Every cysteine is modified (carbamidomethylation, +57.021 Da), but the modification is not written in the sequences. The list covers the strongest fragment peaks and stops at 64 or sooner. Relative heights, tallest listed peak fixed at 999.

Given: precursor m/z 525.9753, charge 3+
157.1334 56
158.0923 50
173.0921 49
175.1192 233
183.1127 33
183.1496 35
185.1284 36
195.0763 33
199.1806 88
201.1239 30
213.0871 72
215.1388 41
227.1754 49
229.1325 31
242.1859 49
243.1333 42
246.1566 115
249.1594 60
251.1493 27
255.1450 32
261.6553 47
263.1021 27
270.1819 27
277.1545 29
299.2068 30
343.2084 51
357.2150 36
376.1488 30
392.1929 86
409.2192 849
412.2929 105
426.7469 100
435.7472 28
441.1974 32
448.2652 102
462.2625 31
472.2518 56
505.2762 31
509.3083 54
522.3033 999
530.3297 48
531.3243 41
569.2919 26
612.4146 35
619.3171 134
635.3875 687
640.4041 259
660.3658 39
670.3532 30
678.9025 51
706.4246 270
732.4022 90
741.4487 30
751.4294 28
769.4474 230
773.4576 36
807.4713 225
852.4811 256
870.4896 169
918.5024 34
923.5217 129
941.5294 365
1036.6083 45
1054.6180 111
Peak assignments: int. AL-CO (157.1334), y1-NH3 (158.0923), int. TA (173.0921), y1 (175.1192), int. AL (185.1284), int. LI-CO (199.1806), int. LE-CO (215.1388), int. LI (227.1754), y2-NH3 (229.1325), int. LE (243.1333), y2 (246.1566), int. LY-CO (249.1594), y4^2+ (261.6553), int. LY (277.1545), b3 (299.2068), y3-NH3 (392.1929), y3 (409.2192), b4 (412.2929), b8-H2O^2+ (426.7469), b8^2+ (435.7472), b9-H2O^2+ (462.2625), y4-NH3 (505.2762), b5-H2O (509.3083), y4 (522.3033), y5 (635.3875), b6 (640.4041), y6 (706.4246), a7 (741.4487), b7-H2O (751.4294), b7 (769.4474), y7 (807.4713), b8-H2O (852.4811), b8 (870.4896), y8-H2O (918.5024), b9-H2O (923.5217), b9 (941.5294), b10-H2O (1036.6083), b10 (1054.6180)
First choice: KGLIDLETALLYAR
Estimated probability: 0.99
Modifications: none
Matched intensity: 83%
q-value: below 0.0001
Organism: Aquifex aeolicus
Observed mass: 1574.904 Da
Residues the ladder does not order: K1-L3, D5-L6

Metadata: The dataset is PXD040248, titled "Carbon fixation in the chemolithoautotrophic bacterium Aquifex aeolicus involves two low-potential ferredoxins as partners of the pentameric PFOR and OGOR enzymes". Source species: Aquifex aeolicus. Digestion: trypsin. Fragmentation: HCD; instrument: Q Exactive.